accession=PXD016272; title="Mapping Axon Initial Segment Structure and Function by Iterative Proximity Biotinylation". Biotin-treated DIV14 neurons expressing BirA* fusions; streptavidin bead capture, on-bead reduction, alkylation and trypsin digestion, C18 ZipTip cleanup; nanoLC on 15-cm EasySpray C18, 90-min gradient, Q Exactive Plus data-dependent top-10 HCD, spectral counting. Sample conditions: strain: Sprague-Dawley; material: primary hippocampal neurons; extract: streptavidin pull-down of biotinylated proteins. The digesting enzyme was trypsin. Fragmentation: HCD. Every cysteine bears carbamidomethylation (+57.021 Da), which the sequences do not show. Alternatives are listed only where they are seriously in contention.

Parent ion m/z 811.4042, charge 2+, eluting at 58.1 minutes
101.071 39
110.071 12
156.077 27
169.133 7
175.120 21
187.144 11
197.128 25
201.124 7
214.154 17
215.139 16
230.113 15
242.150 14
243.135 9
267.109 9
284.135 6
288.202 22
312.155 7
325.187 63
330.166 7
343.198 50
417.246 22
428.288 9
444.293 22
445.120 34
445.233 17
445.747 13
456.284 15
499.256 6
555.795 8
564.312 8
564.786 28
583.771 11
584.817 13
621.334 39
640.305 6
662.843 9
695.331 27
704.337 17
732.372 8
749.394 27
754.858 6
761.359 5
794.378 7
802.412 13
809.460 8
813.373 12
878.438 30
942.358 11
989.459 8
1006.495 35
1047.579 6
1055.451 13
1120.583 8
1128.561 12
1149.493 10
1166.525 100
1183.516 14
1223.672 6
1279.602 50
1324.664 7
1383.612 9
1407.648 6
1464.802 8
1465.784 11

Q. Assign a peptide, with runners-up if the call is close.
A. LTQICQEQGFEIR 99%

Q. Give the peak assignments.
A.
175.120: y1
288.202: y2
417.246: y3
564.312: y4
621.334: y5
749.394: y6
878.438: y7
1006.495: y8
1166.525: y9
583.771: y9++
1279.602: y10
640.305: y10++
1407.648: y11
704.337: y11++
754.858: y12++
215.139: b2
343.198: b3
456.284: b4
732.372: y6-NH3
989.459: y8-NH3
1149.493: y9-NH3
695.331: y11-H2O++
197.128: b2-H2O
325.187: b3-H2O
187.144: a2
428.288: a4
214.154: internal QI-CO
230.113: internal TQ
242.150: internal QI
243.135: internal EI
101.071: immonium Q